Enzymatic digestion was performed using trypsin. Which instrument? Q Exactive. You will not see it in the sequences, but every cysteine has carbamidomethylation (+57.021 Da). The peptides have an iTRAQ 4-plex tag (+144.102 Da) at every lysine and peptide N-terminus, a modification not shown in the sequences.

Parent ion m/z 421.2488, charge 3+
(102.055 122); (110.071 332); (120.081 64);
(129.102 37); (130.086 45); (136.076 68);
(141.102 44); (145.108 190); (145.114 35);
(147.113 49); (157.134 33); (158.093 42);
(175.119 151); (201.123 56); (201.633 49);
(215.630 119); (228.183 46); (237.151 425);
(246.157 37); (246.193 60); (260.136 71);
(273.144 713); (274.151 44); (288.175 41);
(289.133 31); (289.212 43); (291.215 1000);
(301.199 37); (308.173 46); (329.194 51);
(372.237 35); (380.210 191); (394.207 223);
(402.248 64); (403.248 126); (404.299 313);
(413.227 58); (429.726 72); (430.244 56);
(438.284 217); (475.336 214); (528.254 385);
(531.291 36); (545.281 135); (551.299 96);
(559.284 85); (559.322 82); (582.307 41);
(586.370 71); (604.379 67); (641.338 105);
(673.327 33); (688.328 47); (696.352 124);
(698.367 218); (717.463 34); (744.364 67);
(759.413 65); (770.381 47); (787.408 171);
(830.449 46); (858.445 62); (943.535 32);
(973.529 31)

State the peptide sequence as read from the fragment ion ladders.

Taking the precursor at m/z 421.2488 with its charge of 3+, we get a neutral mass of 1260.725 Da.

y series, reading in from the C-terminus, initial value water plus a proton (19.018):
y1 291.215: +272.197 = K(+144.10)
y2 404.299: +113.084 = L/I
y3 475.336: +71.037 = A
y4 604.379: +129.043 = E
y5 717.463: +113.084 = L/I
Spacing between the final y ion and MH+: 544.27 = residues not identified by this step

From a start of one proton (1.007), the b ions read from the N-terminal end:
b1 274.151: +273.144 = E with the terminal +144.10
b3 545.281: +271.130 = possibly D + R (order not shown)
b5 787.408: +242.127 = possibly E + L/I (order not shown)
b6 858.445: +71.037 = A
Between the last b ion and the whole peptide (MH+ - H2O): 385.28 = possibly K(+144.10) + L/I (order not shown)

Combined: E[gap 271.130]LEALK. These steps give only the mass of each gap. L is written for L/I.

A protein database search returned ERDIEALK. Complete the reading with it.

271.130: RD, 271.128 by calculation
The whole peptide comes to 1260.728 Da, against 1260.725 measured.

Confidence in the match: 0.99
Annotation: y1 at 291.22 | y2 at 404.30 | y3 at 475.34 | y4 at 604.38 | y5 at 717.46 | b1 at 274.15 | b2^2 at 215.63 | b3 at 545.28 | b3^2 at 273.14 | b5 at 787.41 | b5^2 at 394.21 | b6 at 858.45 | b6^2 at 429.73 | y4-18 at 586.37 | b2-17 at 413.23 | b3-17 at 528.25 | b4-17 at 641.34 | b5-17 at 770.38 | a1 at 246.16 | a5 at 759.41 | a6 at 830.45 | E immonium at 102.06 | intact tag at 145.11